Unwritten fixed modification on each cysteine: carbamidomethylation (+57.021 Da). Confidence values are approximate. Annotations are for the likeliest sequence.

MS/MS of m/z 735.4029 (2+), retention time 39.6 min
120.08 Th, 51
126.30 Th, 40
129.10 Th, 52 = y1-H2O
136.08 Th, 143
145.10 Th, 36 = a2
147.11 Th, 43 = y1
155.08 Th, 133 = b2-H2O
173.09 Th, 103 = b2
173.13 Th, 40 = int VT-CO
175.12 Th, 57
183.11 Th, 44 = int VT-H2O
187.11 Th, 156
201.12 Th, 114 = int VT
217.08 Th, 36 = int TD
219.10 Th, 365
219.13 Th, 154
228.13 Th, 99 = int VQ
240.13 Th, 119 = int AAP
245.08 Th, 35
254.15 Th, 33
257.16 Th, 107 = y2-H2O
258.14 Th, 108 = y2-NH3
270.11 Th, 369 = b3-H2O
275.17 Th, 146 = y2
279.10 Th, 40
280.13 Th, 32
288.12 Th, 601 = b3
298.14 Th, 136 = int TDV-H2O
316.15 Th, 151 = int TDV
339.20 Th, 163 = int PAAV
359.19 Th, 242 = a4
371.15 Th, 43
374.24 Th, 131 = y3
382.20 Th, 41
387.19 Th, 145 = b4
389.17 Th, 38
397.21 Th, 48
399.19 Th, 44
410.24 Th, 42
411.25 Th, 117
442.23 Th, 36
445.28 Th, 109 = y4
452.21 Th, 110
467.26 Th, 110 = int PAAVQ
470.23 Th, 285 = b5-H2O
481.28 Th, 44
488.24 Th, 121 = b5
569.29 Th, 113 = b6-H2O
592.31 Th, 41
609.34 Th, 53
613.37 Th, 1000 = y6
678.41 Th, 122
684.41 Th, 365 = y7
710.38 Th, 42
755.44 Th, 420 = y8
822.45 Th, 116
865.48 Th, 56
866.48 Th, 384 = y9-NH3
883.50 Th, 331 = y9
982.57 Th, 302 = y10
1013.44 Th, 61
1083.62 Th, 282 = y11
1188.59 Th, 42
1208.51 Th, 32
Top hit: ATDVTVQAAPAAVQK
P(correct): 0.99
Elemental formula: C63H108N18O22; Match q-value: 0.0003; Taxon: Drosophila melanogaster; Observed mass: 1468.791 Da

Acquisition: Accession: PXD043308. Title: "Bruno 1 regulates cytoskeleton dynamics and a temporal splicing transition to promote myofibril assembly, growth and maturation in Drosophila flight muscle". Organism: Drosophila melanogaster. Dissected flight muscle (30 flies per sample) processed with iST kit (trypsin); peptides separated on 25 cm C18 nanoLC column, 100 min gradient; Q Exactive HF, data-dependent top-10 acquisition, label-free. Sample conditions: material: flight muscle. Proteolysis was carried out with trypsin. Instrument: Q Exactive HF, HCD.